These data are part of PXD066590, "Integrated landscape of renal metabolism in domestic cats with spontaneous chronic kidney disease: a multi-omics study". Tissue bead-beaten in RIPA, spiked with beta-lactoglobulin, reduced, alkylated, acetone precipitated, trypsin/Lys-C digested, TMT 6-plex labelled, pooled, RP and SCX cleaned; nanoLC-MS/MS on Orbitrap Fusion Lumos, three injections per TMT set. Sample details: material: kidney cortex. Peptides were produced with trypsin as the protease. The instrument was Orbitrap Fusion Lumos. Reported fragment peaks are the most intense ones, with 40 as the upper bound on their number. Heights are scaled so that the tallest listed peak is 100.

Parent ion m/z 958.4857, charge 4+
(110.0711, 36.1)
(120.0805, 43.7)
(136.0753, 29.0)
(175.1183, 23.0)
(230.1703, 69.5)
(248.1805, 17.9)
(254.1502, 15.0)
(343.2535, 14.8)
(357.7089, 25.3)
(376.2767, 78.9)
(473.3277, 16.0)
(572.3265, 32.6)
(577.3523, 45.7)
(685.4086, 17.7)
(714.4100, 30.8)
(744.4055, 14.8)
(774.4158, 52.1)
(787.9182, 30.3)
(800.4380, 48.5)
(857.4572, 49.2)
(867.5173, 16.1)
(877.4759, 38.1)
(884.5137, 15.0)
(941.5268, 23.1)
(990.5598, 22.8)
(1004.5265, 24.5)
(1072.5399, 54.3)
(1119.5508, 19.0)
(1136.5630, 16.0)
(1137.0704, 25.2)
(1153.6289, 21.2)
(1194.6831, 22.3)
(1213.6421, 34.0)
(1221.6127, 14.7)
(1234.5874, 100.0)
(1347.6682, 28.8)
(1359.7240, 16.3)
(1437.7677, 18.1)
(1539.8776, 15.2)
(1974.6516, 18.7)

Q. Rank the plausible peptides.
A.
1) [TMT6plex]-DLNLDGFDDIVIGAPLEDDHGGAVYIYHGSGK[TMT6plex] (98%)

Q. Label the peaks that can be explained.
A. y_1+ +K[TMT6plex] (376.2767), y_4+ +GSG (577.3523), y_5+ +H (714.4100), y_5++ (357.7089), y_6+ +Y (877.4759), y_7+ +I (990.5598), y_8+ +Y (1153.6289), y_12+ (1437.7677), y_13++ +H (787.9182), y_18++ (1072.5399), y_20++ +GA (1136.5630), b_3+ +[TMT6plex]-DLN (572.3265), b_4+ +L (685.4086), b_5+ +D (800.4380), b_6+ +G (857.4572), b_7+ +F (1004.5265), b_8+ +D (1119.5508), b_9+ +D (1234.5874), b_10+ +I (1347.6682), immonium H (110.0711), immonium F (120.0805), immonium Y (136.0753), cleaved tag (230.1703), y_20++ 13C (1137.0704)

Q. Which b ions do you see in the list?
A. b3, b4, b5, b6, b7, b8, b9 and b10.

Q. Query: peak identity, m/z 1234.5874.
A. The ion at m/z 1234.5874 is b_9+, corresponding to the first 9 residues (DLNLDGFDD), charge 1+.